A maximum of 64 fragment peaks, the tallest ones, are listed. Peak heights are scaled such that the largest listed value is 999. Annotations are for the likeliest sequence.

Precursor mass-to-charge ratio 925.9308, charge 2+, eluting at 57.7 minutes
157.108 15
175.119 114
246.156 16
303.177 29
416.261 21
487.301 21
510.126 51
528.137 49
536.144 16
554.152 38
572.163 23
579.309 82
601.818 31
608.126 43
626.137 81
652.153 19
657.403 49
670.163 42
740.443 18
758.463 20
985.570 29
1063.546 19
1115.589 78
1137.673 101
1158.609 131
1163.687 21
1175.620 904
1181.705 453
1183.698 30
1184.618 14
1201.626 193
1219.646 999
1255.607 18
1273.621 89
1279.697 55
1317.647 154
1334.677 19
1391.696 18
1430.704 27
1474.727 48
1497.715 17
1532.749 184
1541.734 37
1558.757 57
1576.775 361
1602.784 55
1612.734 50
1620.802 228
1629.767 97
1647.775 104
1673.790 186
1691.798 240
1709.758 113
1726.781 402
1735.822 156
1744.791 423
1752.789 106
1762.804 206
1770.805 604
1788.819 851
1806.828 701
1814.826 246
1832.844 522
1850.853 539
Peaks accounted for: 175.119 y1 | 246.156 y2 | 303.177 y3 | 416.261 y4 | 487.301 y5 | 657.403 y7 | 985.570 y10 | 1181.705 y12 | 1334.677 y13 | 1391.696 y14 | 1620.802 y17 | 1735.822 y18 | 670.163 b7 | 157.108 y1-H2O | 740.443 y8-H2O | 1163.687 y12-H2O | 1317.647 y13-NH3 | 1474.727 y15-H2O | 1602.784 y17-H2O | 652.153 b7-H2O | 1850.853 precursor
Putative peptide: DDGATGDPVQVTGLALGAR with a calcium ion in place of two protons (+37.947 Da); the site is not settled
How sure: 40%
Not ruled out: something unlisted, 60%

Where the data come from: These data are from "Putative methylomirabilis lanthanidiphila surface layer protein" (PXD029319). Material from Candidatus Methylomirabilis lanthanidiphila was analysed. Sample conditions: material: enriched S-layer patches from bioreactor enrichment culture; medium: nitrite mineral medium with methane; extract: S-layer enrichment (SDS boiling, ultracentrifugation). enzyme=trypsin. Acquisition instrument: Q Exactive.